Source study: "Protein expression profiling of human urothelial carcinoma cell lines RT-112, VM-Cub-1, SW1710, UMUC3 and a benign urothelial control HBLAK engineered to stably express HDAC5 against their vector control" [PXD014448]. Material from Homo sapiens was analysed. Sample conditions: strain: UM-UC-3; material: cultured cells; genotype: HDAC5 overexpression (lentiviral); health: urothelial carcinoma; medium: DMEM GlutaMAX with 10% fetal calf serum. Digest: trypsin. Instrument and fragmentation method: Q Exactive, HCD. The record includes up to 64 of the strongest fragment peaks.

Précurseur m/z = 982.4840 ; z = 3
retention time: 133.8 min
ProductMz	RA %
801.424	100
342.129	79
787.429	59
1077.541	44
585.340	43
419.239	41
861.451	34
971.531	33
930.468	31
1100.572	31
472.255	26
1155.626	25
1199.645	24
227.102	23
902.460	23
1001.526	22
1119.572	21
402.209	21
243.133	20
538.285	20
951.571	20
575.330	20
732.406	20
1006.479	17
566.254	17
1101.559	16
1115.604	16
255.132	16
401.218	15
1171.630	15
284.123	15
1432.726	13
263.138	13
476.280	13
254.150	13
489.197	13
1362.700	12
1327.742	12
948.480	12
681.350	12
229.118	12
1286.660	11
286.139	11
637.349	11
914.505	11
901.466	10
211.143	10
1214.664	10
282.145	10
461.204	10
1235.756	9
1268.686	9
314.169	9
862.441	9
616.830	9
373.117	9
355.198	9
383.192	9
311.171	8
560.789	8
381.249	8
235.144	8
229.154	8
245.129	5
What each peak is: 419.24 is y3; 575.33 is y5; 801.42 is y7; 914.51 is y8; 971.53 is y9; 1100.57 is y10; 1199.65 is y11; 1362.70 is y12; 254.15 is b2; 401.22 is b3; 472.26 is b4; 585.34 is b5; 732.41 is b6; 861.45 is b7; 948.48 is b8; 402.21 is y3-NH3; 930.47 is b8-H2O; 1077.54 is b9-H2O; 211.14 is internal LP; 227.10 is internal PE; 229.12 is internal VE; 235.14 is internal YV-CO; 245.13 is internal PF; 263.14 is internal YV; 284.12 is internal PEG; 286.14 is internal VEG; 342.13 is internal PED; 383.19 is internal PEGV; 461.20 is internal ESFP; 489.20 is internal FPED
Ranking:
  [Carbamidomethyl]-VPFALFESFPEDFYVEGLPEGVPFR - leaning
Precursor neutral mass: 2944.430 Da